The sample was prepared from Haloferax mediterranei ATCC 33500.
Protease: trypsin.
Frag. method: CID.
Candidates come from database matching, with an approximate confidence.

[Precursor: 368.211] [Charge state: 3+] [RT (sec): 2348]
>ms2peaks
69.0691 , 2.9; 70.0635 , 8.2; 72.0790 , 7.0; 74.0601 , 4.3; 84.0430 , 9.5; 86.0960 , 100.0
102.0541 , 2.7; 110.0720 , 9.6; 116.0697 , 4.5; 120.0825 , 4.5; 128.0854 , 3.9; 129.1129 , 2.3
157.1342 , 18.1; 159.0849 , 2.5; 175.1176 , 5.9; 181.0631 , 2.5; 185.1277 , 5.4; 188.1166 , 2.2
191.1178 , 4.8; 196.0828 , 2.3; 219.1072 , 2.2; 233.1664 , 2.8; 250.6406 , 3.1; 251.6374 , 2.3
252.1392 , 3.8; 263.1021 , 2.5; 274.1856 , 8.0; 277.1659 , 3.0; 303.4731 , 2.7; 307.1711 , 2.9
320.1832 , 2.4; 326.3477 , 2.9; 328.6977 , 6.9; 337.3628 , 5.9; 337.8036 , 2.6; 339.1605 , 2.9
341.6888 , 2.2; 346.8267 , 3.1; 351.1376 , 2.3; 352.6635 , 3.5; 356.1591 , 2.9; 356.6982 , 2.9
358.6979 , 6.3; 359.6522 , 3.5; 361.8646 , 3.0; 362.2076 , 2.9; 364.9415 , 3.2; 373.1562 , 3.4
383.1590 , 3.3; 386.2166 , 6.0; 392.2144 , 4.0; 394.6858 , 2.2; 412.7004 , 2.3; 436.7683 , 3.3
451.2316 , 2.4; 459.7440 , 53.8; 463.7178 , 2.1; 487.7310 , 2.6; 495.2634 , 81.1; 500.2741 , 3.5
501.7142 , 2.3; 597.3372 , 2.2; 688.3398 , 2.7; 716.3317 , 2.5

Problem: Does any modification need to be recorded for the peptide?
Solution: No, none.

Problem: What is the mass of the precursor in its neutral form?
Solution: Mass (neutral) 1101.611 Da, computed as (m/z − 1.00728) × 3.

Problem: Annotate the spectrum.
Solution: 175.1176 [y(1)], 274.1856 [y(2)], 500.2741 [y(4)], 250.6406 [y(4)++], 328.6977 [y(5)++], 386.2166 [y(6)++], 459.7440 [y(7)++], 495.2634 [y(8)++], 185.1277 [b(2)], 320.1832 [y(5)-NH3++], 451.2316 [y(7)-NH3++], 341.6888 [b(6)-H2O++], 157.1342 [a(2)], 362.2076 [parent-H2O+++], 263.1021 [int FD], 70.0635 [P immonium], 72.0790 [V immonium], 84.0430 [E-H2O immonium], 86.0960 [L/I immonium], 102.0541 [E immonium], 120.0825 [F immonium], 129.1129 [R immonium]

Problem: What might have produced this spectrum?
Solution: IAFDRPEVR 0.90

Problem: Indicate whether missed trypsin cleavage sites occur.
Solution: None present.

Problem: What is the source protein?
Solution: 1,4-dihydroxy-2-naphthoyl-CoA synthase (menB, I3R4S7), residues 36 to 44.

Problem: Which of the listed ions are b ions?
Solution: b2.

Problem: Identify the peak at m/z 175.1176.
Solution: m/z 175.1176 = y(1); the last residue (R), charge 1+.